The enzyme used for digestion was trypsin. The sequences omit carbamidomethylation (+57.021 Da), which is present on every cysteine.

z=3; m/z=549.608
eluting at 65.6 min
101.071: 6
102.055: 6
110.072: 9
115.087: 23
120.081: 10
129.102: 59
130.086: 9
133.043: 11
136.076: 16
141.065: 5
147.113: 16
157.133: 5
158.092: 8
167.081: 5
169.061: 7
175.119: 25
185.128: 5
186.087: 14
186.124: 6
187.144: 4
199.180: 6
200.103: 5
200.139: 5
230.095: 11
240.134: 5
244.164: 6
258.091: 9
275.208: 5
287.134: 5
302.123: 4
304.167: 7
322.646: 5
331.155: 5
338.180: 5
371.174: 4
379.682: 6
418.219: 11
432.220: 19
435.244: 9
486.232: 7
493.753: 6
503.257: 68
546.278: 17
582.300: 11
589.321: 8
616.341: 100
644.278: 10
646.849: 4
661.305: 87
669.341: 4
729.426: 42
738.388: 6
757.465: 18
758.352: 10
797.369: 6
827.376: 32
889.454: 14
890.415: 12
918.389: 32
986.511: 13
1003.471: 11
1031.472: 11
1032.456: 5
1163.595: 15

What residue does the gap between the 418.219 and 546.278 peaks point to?
For a gap of 128.059, the match is glutamine (Q), with residue mass 128.059.

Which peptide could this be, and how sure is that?
RFNQDPCILAQER
How sure: confident, 99%

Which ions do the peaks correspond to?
{"175.119": "y1", "432.220": "y3", "503.257": "y4", "616.341": "y5", "729.426": "y6", "889.454": "y7", "986.511": "y8", "493.753": "y8++", "418.219": "b3", "546.278": "b4", "661.305": "b5", "331.155": "b5++", "758.352": "b6", "379.682": "b6++", "918.389": "b7", "1031.472": "b8", "158.092": "y1-NH3", "287.134": "y2-NH3", "486.232": "y4-NH3", "644.278": "b5-NH3", "322.646": "b5-NH3++", "1003.471": "a8", "157.133": "internal LA-CO", "185.128": "internal LA", "200.103": "internal AQ", "230.095": "internal PC-CO", "258.091": "internal PC", "371.174": "internal PCI", "101.071": "imm(Q)", "102.055": "imm(E)", "120.081": "imm(F)", "133.043": "imm(C(cam))"}

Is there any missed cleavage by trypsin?
The chain stayed uncut after R1, which makes 1.

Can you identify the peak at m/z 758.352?
The ion b6 accounts for m/z 758.352: the first 6 residues (RFNQDP), charge 1+.

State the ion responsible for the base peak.
Peak m/z 616.341 -> y5: the last 5 residues (LAQER), charge 1+.